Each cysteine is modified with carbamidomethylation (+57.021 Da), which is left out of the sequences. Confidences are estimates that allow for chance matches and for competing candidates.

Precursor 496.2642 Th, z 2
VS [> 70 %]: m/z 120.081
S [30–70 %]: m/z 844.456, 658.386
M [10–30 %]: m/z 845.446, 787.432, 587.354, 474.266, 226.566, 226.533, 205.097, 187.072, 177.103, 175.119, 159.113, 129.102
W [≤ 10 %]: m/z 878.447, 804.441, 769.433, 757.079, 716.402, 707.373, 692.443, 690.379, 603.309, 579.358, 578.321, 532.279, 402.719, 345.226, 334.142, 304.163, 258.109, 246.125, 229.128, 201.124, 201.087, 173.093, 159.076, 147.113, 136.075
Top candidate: FGEAIEVAR, 0.99
Precursor mass error: +0.4 ppm
Matched intensity: 61%
Bonds covered: 7 of 8
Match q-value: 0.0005
Annotated peaks: y1 175.119; y3 345.226; y4 474.266; y5 587.354; y6 658.386; y7 787.432; y8 844.456; b2 205.097; b3 334.142; y2-NH3 229.128; y7-H2O 769.433; a2 177.103; internal GE-CO 159.076; internal EA-CO 173.093; internal GE 187.072; internal EA 201.087; internal GEA 258.109; Imm-F 120.081

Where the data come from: Origin (species): Fomitopsis pinicola. The peptides come from proteins digested with trypsin. Instrument | Orbitrap Exploris 480.